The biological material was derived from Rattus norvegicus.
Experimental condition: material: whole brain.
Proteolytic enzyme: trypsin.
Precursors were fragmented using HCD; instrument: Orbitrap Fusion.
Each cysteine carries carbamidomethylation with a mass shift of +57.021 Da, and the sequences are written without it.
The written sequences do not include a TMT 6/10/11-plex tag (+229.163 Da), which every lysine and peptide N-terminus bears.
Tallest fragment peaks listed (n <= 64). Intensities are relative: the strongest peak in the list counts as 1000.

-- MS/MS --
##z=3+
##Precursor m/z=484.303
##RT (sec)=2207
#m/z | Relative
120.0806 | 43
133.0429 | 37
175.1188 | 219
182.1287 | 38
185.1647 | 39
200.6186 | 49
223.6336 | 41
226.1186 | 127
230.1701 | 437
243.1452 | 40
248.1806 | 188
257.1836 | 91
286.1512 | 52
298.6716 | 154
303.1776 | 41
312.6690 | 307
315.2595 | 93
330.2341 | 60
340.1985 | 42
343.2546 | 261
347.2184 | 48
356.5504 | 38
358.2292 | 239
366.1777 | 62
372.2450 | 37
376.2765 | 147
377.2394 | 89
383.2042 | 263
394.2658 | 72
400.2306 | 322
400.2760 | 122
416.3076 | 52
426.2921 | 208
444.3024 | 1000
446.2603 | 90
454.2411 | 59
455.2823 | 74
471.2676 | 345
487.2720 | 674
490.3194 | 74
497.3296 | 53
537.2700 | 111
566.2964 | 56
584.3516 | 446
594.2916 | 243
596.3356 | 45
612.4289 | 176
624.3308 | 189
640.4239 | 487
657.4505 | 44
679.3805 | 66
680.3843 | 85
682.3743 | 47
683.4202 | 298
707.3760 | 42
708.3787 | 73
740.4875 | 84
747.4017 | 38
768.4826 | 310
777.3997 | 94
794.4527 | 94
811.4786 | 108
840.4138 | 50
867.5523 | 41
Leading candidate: LTPVQVLAPQR, probability 0.99
Mods: only the fixed ones
Formula: C63[13C]4H116N17[15N]O17
Calculated mass: 1449.8870 Da
Bond coverage: 9 of 10
Protein: Leucine-rich repeat LGI family, member 4 (Lgi4, F7FDT1)
Location: 303-313
Neutral mass: 1449.887 Da
Fragment matches:
- 175.1188: y1+
- 200.6186: y3++
- 226.1186: PQ internal
- 230.1701: tag ion
- 286.1512: y2-NH3+
- 303.1776: y2+
- 315.2595: a1+
- 343.2546: b1+
- 383.2042: y3-NH3+
- 400.2306: y3+
- 416.3076: a2+
- 426.2921: b2-H2O+
- 444.3024: b2+
- 454.2411: y4-NH3+
- 471.2676: y4+
- 584.3516: y5+
- 612.4289: a4+
- 640.4239: b4+
- 683.4202: y6+
- 740.4875: a5+
- 768.4826: b5+
- 794.4527: y7-NH3+
- 811.4786: y7+
- 867.5523: b6+